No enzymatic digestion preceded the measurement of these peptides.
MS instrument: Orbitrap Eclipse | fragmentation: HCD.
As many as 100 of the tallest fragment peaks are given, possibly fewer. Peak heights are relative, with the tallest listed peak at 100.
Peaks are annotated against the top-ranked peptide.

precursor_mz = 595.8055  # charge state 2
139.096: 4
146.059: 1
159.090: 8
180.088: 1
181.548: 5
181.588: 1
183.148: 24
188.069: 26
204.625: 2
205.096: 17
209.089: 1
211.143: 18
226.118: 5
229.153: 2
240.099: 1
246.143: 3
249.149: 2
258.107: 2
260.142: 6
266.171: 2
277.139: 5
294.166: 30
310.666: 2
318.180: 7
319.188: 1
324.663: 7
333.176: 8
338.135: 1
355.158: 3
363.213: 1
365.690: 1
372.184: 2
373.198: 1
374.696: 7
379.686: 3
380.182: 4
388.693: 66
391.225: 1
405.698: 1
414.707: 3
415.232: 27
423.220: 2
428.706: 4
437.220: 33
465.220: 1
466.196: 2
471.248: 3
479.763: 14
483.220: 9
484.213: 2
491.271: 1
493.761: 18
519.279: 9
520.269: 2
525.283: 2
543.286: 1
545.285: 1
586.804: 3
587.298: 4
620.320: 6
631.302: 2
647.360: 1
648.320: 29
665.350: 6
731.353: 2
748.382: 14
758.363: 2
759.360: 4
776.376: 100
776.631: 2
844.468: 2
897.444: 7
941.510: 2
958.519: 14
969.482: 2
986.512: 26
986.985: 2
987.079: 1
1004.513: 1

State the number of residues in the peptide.
It has 9 residues.

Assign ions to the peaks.
y1 at 205.096; y2 at 318.180; y3 at 415.232; y4 at 543.286; y7 at 897.444; b2 at 294.166; b4 at 519.279; b4^2 at 260.142; b5 at 648.320; b5^2 at 324.663; b6 at 776.376; b6^2 at 388.693; b7^2 at 437.220; b8 at 986.512; b8^2 at 493.761; y4-H2O at 525.283; b2-NH3 at 277.139; b6-H2O at 758.363; b6-H2O^2 at 379.686; b6-NH3^2 at 380.182; b7-NH3^2 at 428.706; b8-NH3 at 969.482; a2 at 266.171; a5 at 620.320; a6 at 748.382; a8 at 958.519; prec-H2O^2 at 586.804; int. PL-CO at 183.148; int. PL at 211.143; int. PQ at 226.118; int. QE-H2O at 240.099; int. QE at 258.107; int. PQE at 355.158; int. PQEQ at 483.220; imm. W at 159.090

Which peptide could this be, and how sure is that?
RHPQEQPLW (firm, 99%)

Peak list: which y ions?
y1, y2, y3, y4 and y7.

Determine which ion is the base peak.
Ion: b6. m/z: 776.376. Corresponds to the first 6 residues (RHPQEQ), charge 1+.

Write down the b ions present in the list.
b2, b4, b5, b6, b7 and b8.